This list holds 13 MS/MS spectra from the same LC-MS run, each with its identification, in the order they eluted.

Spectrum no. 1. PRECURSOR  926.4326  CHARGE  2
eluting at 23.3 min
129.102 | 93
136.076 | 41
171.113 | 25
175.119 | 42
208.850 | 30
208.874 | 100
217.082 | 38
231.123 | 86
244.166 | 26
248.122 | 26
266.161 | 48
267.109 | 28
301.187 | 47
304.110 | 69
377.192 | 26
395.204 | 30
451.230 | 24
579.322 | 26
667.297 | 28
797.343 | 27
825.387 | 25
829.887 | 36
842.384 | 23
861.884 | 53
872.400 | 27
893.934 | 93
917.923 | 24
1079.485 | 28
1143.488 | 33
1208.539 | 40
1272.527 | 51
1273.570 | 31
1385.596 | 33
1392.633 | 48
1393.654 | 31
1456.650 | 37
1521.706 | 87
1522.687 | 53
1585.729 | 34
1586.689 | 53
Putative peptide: KHEAIETDIM[+15.9949]AYEER with an M+1 precursor (prob. 99%)
Modified residues: oxidation on M10 | Formula: C78H123N21O29S | Monoisotopic mass: 1849.8516 Da | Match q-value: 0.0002 | Observed mass: 1850.851 Da (M+1 peak)
Peak assignments: 175.119 -> y1; 667.297 -> y5; 1143.488 -> y9; 1272.527 -> y10; 1456.650 -> y12; 1585.729 -> y13; 861.884 -> y14++; 266.161 -> b2; 395.204 -> b3; 579.322 -> b5; 1208.539 -> y10-CH4SO; 1521.706 -> y13-CH4SO; 377.192 -> b3-H2O; 829.887 -> b14-H2O++; 893.934 -> precursor-CH4SO++; 451.230 -> HEAI internal; 136.076 -> immonium Y

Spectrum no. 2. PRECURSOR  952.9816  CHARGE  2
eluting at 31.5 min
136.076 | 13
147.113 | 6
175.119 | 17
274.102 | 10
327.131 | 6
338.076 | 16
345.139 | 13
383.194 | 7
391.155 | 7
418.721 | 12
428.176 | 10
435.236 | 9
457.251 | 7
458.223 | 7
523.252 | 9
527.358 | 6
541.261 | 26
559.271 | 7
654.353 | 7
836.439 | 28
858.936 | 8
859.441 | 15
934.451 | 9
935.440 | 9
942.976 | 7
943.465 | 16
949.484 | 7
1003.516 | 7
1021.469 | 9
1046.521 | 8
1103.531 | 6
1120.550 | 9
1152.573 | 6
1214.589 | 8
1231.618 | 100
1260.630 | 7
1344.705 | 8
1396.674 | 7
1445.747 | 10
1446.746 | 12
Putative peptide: GEFGVYLVSDGTSRPYR with an M+2 precursor (prob. 90%)
Modified residues: none | Formula: C85H127N23O27 | Monoisotopic mass: 1901.9272 Da | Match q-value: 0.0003 | Observed mass: 1903.949 Da (M+2 peak)
Peak assignments: 175.119 -> y1; 435.236 -> y3; 836.439 -> y7; 858.936 -> y15++; 391.155 -> b4; 1021.469 -> y9-NH3; 1120.550 -> y10-NH3; 1396.674 -> y12-NH3; 942.976 -> precursor-H2O++; 943.465 -> precursor-NH3++; 274.102 -> DGT internal; 136.076 -> immonium Y; 859.441 -> y15++ 13C

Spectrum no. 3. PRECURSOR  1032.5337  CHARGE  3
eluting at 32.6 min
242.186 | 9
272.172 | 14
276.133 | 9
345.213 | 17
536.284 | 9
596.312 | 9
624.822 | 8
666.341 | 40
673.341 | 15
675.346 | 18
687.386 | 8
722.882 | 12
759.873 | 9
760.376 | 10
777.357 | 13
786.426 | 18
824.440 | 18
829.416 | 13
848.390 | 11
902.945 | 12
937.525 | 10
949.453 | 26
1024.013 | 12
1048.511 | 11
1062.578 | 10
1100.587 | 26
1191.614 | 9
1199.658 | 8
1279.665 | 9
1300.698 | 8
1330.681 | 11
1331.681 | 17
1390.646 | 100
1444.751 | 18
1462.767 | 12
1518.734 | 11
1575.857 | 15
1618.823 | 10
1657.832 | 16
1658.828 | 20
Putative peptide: ALVDHHIYLEGTLLKPNMVTAGQSC[+57.0215]PTK with an M+2 precursor (prob. 99%)
Modified residues: carbamidomethylation on C25 | Formula: C136H221N37O41S2 | Monoisotopic mass: 3092.5787 Da | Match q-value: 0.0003 | Observed mass: 3094.579 Da (M+2 peak)
Peak assignments: 345.213 -> y3; 777.357 -> y7; 848.390 -> y8; 1048.511 -> y10; 1390.646 -> y13; 1518.734 -> y14; 759.873 -> y14++; 1279.665 -> y23++; 536.284 -> b5; 673.341 -> b6; 786.426 -> b7; 1062.578 -> b9; 1191.614 -> b10; 596.312 -> b10++; 624.822 -> b11++; 675.346 -> b12++; 1462.767 -> b13; 1575.857 -> b14; 1331.681 -> b12-H2O; 666.341 -> b12-H2O++; 1444.751 -> b13-H2O; 722.882 -> b13-H2O++; 242.186 -> LK internal; 760.376 -> y14++ 13C

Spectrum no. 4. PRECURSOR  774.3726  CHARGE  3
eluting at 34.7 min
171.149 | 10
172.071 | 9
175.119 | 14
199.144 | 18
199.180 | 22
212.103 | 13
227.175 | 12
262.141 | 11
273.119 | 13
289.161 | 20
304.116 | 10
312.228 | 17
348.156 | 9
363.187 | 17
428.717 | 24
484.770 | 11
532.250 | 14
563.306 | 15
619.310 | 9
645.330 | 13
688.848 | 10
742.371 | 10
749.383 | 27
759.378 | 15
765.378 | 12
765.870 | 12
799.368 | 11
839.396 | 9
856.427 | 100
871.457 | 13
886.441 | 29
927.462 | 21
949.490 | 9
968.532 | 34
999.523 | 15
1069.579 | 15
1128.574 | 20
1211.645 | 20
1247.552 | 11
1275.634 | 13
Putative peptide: YGIDAVNVGDEGGFAPNIQDNR (prob. 90%)
Modified residues: none | Formula: C99H149N29O36 | Monoisotopic mass: 2320.0720 Da | Mass error: +10.3 ppm | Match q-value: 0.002 | Observed mass: 2320.096 Da
Peak assignments: 175.119 -> y1; 289.161 -> y2; 532.250 -> y4; 645.330 -> y5; 759.378 -> y6; 856.427 -> y7; 428.717 -> y7++; 927.462 -> y8; 619.310 -> b6; 1247.552 -> b13; 839.396 -> y7-NH3

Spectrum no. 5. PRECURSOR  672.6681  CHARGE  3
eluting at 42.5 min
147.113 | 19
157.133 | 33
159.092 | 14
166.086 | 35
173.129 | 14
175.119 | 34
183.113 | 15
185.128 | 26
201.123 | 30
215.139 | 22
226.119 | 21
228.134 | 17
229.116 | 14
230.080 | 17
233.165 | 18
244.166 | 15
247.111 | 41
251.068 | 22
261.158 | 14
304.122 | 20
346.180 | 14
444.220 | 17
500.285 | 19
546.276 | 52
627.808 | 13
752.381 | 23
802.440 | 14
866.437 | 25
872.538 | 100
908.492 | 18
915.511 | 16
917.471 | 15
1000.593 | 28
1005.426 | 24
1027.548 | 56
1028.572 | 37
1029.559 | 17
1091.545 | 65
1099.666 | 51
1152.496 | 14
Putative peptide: LADNFSLYPQFM[+15.9949]FHLR with an M+1 precursor (prob. 85%)
Modified residues: oxidation on M12 | Formula: C95H135N23O24S | Monoisotopic mass: 2013.9771 Da | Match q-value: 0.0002 | Observed mass: 2014.982 Da (M+1 peak)
Peak assignments: 175.119 -> y1; 866.437 -> y6; 1091.545 -> y8; 546.276 -> y8++; 627.808 -> y9++; 185.128 -> b2; 802.440 -> y6-CH4SO; 1027.548 -> y8-CH4SO; 157.133 -> a2

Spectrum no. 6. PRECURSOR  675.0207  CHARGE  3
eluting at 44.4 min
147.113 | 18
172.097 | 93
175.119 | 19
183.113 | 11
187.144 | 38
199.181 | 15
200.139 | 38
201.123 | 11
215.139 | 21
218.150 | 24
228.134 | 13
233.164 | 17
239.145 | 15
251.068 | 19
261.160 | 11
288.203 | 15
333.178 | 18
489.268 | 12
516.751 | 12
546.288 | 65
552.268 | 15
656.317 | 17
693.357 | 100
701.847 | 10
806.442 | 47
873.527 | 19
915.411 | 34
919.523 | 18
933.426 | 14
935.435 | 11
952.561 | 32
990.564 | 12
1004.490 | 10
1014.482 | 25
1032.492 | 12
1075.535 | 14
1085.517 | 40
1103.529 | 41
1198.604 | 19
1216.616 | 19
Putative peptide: EGAMSRPFGVALLFGGVDAK with an M+1 precursor (prob. 99%)
Modified residues: none | Formula: C91H144N24O26S | Monoisotopic mass: 2021.0404 Da | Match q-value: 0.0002 | Observed mass: 2022.040 Da (M+1 peak)
Peak assignments: 147.113 -> y1; 218.150 -> y2; 333.178 -> y3; 489.268 -> y5; 546.288 -> y6; 693.357 -> y7; 806.442 -> y8; 919.523 -> y9; 990.564 -> y10; 933.426 -> b9; 1032.492 -> b10; 516.751 -> b10++; 1103.529 -> b11; 552.268 -> b11++; 1216.616 -> b12; 200.139 -> y2-H2O; 201.123 -> y2-NH3; 915.411 -> b9-H2O; 1014.482 -> b10-H2O; 1085.517 -> b11-H2O; 1198.604 -> b12-H2O; 1075.535 -> a11; 228.134 -> GVA internal; 233.164 -> LF-CO internal; 261.160 -> LF internal

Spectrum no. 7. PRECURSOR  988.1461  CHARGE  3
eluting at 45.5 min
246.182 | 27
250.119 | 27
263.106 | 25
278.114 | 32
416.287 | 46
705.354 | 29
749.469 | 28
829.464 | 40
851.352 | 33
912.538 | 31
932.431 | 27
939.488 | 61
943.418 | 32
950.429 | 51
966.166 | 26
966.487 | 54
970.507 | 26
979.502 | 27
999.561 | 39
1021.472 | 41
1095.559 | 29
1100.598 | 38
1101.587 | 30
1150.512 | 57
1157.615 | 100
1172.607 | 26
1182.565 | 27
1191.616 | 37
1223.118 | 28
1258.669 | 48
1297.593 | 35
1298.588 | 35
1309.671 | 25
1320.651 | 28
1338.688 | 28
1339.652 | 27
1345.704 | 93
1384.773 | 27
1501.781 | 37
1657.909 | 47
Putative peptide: NYEM[+15.9949]TPVVAEFYGVSTGTSYYAVAVVK with an M+1 precursor (prob. 95%)
Modified residues: oxidation on M4 | Formula: C136H201N29O43S | Monoisotopic mass: 2960.4154 Da | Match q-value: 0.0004 | Observed mass: 2961.416 Da (M+1 peak)
Peak assignments: 246.182 -> y2; 416.287 -> y4; 749.469 -> y7; 999.561 -> y9; 1100.598 -> y10; 1157.615 -> y11; 1258.669 -> y12; 1345.704 -> y13; 1501.781 -> y15; 278.114 -> b2; 851.352 -> b7; 950.429 -> b8; 1021.472 -> b9; 1150.512 -> b10; 1297.593 -> b11; 932.431 -> b8-H2O; 250.119 -> a2; 966.487 -> precursor-CH4SO+++; 1298.588 -> b11 13C

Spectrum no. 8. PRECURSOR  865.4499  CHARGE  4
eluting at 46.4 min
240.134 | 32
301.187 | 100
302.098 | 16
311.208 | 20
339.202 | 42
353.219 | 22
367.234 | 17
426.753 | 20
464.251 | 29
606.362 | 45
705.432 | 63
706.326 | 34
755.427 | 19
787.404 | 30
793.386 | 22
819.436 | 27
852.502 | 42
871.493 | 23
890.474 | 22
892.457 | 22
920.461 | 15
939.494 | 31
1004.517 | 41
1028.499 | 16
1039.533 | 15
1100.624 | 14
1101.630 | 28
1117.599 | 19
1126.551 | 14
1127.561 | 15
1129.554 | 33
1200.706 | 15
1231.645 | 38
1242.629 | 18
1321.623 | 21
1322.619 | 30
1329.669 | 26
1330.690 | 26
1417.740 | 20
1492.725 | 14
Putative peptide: TVPAAVPGIVFLSGGQSEEEASVNLNAINQYPGK with an M+2 precursor (prob. 90%)
Modified residues: none | Formula: C153H242N40O51 | Monoisotopic mass: 3455.7573 Da | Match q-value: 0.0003 | Observed mass: 3457.770 Da (M+2 peak)
Peak assignments: 301.187 -> y3; 464.251 -> y4; 819.436 -> y7; 890.474 -> y8; 1004.517 -> y9; 1117.599 -> y10; 1231.645 -> y11; 1417.740 -> y13; 240.134 -> PAA internal; 339.202 -> VPAA internal; 367.234 -> VPGI internal

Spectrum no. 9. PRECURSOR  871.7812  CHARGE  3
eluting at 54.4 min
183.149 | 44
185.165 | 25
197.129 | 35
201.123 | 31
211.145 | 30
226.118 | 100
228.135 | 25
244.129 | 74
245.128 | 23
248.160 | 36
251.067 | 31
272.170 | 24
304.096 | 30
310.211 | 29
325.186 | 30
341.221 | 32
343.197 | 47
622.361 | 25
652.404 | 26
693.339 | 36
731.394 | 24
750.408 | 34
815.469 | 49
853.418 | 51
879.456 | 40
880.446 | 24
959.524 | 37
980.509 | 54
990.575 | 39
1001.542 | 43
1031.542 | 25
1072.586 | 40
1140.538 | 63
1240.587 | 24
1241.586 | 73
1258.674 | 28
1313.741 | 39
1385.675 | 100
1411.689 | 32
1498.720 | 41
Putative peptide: DKVPVLYWLSGLTC[+57.0215]TEQNFITK with an M+1 precursor (prob. 99%)
Modified residues: carbamidomethylation on C14 | Formula: C120H186N28O35S | Monoisotopic mass: 2611.3356 Da | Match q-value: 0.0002 | Observed mass: 2612.322 Da (M+1 peak)
Peak assignments: 248.160 -> y2; 622.361 -> y5; 750.408 -> y6; 879.456 -> y7; 980.509 -> y8; 1140.538 -> y9; 1241.586 -> y10; 1411.689 -> y12; 1498.720 -> y13; 244.129 -> b2; 343.197 -> b3; 652.404 -> b6; 815.469 -> b7; 1001.542 -> b8; 1258.674 -> b11; 226.118 -> b2-H2O; 325.186 -> b3-H2O; 197.129 -> VP internal; 201.123 -> LS internal; 310.211 -> PVL internal

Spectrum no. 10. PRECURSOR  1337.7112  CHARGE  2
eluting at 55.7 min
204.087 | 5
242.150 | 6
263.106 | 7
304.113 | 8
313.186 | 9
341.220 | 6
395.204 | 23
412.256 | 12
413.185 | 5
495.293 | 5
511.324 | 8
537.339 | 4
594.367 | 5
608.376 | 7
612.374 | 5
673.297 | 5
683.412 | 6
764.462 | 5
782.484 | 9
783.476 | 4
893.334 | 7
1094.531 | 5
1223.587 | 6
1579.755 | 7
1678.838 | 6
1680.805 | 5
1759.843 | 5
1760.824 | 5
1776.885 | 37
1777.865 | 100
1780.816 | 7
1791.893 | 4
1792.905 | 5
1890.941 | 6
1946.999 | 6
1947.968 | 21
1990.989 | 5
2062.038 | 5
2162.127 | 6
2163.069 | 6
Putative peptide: VVAAAVTLGIPTPAFSTALAFYDGYR with an M+3 precursor (prob. 90%)
Modified residues: none | Formula: C126H191N29O35 | Monoisotopic mass: 2670.4057 Da | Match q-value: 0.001 | Observed mass: 2673.408 Da (M+3 peak)
Peak assignments: 395.204 -> y3; 673.297 -> y5; 1776.885 -> y16; 1946.999 -> y18; 341.220 -> b4; 412.256 -> b5; 511.324 -> b6; 612.374 -> b7; 782.484 -> b9; 1759.843 -> y16-NH3; 594.367 -> b7-H2O; 764.462 -> b9-H2O; 242.150 -> VAA internal; 313.186 -> VAAA internal

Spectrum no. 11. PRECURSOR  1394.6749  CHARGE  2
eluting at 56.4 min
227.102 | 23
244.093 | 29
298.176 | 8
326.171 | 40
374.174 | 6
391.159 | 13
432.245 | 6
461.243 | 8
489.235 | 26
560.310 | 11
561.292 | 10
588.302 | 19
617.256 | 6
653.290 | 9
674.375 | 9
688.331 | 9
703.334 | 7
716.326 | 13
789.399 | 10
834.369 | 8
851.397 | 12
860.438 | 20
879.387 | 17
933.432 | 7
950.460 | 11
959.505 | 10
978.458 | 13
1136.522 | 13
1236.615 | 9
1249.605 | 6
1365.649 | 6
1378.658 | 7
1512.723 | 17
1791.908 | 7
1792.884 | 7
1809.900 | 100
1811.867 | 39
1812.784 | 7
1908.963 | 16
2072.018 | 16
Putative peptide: DQFPEVYVPTVFENYVADIEVEGK with an M+1 precursor (prob. 99%)
Modified residues: none | Formula: C129H187N27O42 | Monoisotopic mass: 2786.3327 Da | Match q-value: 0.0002 | Observed mass: 2787.335 Da (M+1 peak)
Peak assignments: 432.245 -> y4; 561.292 -> y5; 674.375 -> y6; 789.399 -> y7; 860.438 -> y8; 959.505 -> y9; 1236.615 -> y11; 1365.649 -> y12; 1512.723 -> y13; 1809.900 -> y16; 1908.963 -> y17; 2072.018 -> y18; 244.093 -> b2; 391.159 -> b3; 617.256 -> b5; 716.326 -> b6; 879.387 -> b7; 978.458 -> b8; 1792.884 -> y16-NH3; 688.331 -> a6; 851.397 -> a7; 950.460 -> a8; 227.102 -> PE internal; 298.176 -> VPT internal; 326.171 -> PEV internal; 374.174 -> FPE internal; 461.243 -> YVPT internal; 489.235 -> PEVY internal; 588.302 -> PEVYV internal

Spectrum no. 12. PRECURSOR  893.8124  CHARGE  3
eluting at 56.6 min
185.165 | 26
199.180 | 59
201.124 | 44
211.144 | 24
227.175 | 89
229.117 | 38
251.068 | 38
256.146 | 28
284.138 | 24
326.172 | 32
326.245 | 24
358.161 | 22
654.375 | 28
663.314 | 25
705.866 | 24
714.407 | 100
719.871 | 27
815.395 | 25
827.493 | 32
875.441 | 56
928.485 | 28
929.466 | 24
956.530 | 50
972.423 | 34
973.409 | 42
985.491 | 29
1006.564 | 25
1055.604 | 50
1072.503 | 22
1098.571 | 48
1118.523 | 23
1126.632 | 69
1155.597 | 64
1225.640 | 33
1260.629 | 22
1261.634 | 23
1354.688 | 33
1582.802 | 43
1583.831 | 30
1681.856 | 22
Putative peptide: ILVLDEATAAVDLETDELIQHTIR with an M+1 precursor (prob. 90%)
Modified residues: none | Formula: C117H196N30O41 | Monoisotopic mass: 2677.4174 Da | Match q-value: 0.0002 | Observed mass: 2678.415 Da (M+1 peak)
Peak assignments: 654.375 -> y5; 1225.640 -> y10; 1354.688 -> y11; 1582.802 -> y13; 1681.856 -> y14; 227.175 -> b2; 326.245 -> b3; 199.180 -> a2; 358.161 -> LDE internal

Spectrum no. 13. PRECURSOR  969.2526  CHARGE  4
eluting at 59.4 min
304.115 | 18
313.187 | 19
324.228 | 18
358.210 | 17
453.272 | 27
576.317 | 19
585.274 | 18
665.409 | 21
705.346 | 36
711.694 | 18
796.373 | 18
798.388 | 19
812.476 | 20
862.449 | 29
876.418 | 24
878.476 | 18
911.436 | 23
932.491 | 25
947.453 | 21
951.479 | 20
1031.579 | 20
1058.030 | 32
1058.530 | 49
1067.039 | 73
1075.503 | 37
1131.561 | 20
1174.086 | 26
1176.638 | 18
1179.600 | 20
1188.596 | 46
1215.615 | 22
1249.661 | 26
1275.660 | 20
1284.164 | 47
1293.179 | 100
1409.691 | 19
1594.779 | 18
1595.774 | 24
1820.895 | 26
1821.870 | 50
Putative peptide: AGSAVDDFIAQLVPLLEPGDIIIDGGNSEYRDSIRR with an M+2 precursor (prob. 90%)
Modified residues: none | Formula: C169H271N47O57 | Monoisotopic mass: 3870.9752 Da | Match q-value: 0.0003 | Observed mass: 3872.981 Da (M+2 peak)
Peak assignments: 1409.691 -> y12; 705.346 -> y12++; 932.491 -> y16++; 1067.039 -> y19++; 711.694 -> y19+++; 1131.561 -> y20++; 1293.179 -> y23++; 862.449 -> y23+++; 876.418 -> b9; 947.453 -> b10; 1075.503 -> b11; 1188.596 -> b12; 1058.030 -> y19-H2O++; 1058.530 -> y19-NH3++; 1179.600 -> y21-NH3++; 1284.164 -> y23-H2O++; 313.187 -> IAQ internal; 324.228 -> PLL internal; 453.272 -> PLLE internal

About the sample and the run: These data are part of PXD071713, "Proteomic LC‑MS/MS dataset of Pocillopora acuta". Derived from Pocillopora acuta. The study asks which coral proteins change at the onset of metamorphosis, from swimming planula to the metamorphosis-committed settler (stage 4). Pools of larvae from distinct brooding Pocillopora acuta parent colonies were sampled at both stages to consider maternal carry-over effects. Sample conditions: material: whole larvae (pool of 10); time: stage 4 settler. Protease used: trypsin. Mass spectrometer: Q Exactive HF. Fragmentation method: HCD.